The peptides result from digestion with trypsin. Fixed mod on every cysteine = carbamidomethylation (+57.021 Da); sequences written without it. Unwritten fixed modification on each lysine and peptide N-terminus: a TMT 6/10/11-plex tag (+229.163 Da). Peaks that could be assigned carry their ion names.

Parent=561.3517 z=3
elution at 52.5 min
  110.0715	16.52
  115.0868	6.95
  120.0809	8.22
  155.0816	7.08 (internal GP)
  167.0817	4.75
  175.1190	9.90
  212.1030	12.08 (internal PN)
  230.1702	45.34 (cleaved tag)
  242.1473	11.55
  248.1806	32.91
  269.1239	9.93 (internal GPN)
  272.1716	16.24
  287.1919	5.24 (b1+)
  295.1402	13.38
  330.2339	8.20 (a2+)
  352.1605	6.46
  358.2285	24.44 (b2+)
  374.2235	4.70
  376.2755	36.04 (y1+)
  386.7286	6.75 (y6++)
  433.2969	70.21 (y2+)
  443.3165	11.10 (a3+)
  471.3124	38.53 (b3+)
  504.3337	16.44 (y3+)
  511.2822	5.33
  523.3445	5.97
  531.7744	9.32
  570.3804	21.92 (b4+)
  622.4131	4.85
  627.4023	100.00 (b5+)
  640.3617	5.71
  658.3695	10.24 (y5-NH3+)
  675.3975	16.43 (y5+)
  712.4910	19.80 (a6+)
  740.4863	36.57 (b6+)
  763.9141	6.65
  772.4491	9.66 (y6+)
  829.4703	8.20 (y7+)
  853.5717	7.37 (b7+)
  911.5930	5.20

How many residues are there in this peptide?
The peptide has 14 residues.

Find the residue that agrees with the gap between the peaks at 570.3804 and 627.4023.
Spacing 57.0219 -> glycine (G), residue mass 57.0215.

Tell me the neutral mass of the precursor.
Take the m/z, subtract 1.00728, multiply what remains by 3, and you get 1681.033 Da.

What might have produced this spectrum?
GAIVGIIGPNGAGK
ID confidence: confident

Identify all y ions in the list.
y1, y2, y3, y5, y6 and y7.

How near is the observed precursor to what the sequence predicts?
The expected m/z is 561.3504, making the error +2.4 ppm.

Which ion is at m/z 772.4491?
The ion at m/z 772.4491 is y6+, corresponding to the last 6 residues (PNGAGK), charge 1+.